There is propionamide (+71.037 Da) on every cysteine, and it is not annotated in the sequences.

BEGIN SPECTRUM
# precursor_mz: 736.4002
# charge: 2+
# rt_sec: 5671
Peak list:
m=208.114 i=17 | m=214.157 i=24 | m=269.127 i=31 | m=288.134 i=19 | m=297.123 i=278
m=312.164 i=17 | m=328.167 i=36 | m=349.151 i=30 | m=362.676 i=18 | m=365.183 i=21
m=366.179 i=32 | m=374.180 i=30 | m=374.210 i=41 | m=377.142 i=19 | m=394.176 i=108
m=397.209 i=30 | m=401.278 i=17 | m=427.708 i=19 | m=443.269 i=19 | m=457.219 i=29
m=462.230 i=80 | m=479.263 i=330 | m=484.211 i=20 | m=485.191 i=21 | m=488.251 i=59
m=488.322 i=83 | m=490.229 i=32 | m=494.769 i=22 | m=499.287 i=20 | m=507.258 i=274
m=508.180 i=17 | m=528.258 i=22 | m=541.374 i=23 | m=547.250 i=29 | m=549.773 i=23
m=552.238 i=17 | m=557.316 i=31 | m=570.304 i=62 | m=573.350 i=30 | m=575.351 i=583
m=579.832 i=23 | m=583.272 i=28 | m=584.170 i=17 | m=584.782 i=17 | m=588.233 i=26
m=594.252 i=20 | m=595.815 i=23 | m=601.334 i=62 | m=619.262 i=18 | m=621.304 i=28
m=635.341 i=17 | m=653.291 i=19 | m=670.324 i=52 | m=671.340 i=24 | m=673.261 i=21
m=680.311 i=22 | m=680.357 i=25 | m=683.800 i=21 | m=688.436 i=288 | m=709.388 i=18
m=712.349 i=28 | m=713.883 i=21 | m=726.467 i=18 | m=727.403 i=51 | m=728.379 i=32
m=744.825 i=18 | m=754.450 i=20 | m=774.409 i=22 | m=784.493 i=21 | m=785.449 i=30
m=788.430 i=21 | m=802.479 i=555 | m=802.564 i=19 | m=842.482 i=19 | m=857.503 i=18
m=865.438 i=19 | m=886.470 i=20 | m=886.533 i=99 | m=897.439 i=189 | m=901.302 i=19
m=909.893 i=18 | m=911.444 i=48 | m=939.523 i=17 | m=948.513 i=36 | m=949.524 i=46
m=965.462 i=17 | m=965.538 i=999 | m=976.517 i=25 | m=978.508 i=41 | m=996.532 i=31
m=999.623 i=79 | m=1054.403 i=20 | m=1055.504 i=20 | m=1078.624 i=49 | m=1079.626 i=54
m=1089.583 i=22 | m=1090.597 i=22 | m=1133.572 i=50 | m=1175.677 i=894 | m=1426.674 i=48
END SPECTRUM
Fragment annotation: 488.322: y4+, 575.351: y5+, 688.436: y6+, 802.479: y7+, 965.538: y8+, 1078.624: y9+, 1175.677: y10+, 297.123: b3+, 394.176: b4+, 507.258: b5+, 670.324: b6+, 897.439: b8+, 785.449: y7-NH3+, 948.513: y8-NH3+, 579.832: y10-NH3++, 377.142: b4-NH3+, 490.229: b5-NH3+, 653.291: b6-NH3+, 269.127: a3+, 366.179: a4+, 479.263: a5+, 727.403: precursor-H2O++, 374.210: internal PIY, 488.251: internal PIYN, 601.334: internal PIYNI, 1079.626: y9+ iso1
Leading candidate: (-17.03)-QGQPIYNISSLLR, probability 99%
Molecular formula: C66H106N18O20 | Theoretical neutral mass: 1470.7831 Da | Precursor error: +1.9 ppm | Bonds covered: 7 of 12 | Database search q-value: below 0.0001 | From protein: Syntaphilin (SNPH, O15079) | Protein's organism: Homo sapiens

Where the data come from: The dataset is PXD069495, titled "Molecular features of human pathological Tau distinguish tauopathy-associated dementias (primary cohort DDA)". The material is from Homo sapiens. Recorded for this sample: material: cerebral cortex; clinical group: chronic traumatic encephalopathy; extract: sarkosyl-insoluble fraction. The peptides result from digestion with trypsin. Acquired on timsTOF Pro.